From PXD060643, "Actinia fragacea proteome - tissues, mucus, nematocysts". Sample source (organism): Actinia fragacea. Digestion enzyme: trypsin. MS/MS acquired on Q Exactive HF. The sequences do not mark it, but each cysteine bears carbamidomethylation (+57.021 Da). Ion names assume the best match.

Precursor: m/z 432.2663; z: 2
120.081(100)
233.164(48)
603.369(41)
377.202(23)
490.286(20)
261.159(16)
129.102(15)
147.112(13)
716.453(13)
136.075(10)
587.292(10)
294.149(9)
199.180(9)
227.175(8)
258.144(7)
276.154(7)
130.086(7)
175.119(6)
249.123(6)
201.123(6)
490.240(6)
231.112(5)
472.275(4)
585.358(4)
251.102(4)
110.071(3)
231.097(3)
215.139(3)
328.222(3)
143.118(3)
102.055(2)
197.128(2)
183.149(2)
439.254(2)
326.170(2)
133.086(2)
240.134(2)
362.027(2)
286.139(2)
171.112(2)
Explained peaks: 147.112 is y1 | 276.154 is y2 | 377.202 is y3 | 490.286 is y4 | 603.369 is y5 | 716.453 is y6 | 261.159 is b2 | 129.102 is y1-18 | 130.086 is y1-17 | 258.144 is y2-18 | 472.275 is y4-18 | 585.358 is y5-18 | 233.164 is a2 | 197.128 is internal LT-18 | 199.180 is internal LI-28 | 215.139 is internal LT | 227.175 is internal LI | 231.097 is internal TE | 328.222 is internal ILT | 102.055 is Imm-E | 120.081 is Imm-F
Peptide: FLILTEK
How sure: 99%
Elemental formula: C42H70N8O11
Theoretical neutral mass: 862.5164 Da
Intensity explained: 80%
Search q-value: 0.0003
Source protein: Electron transfer flavoprotein-ubiquinone oxidoreductase (LOC116286884, A0A6P8H0X8)
Location: 140-146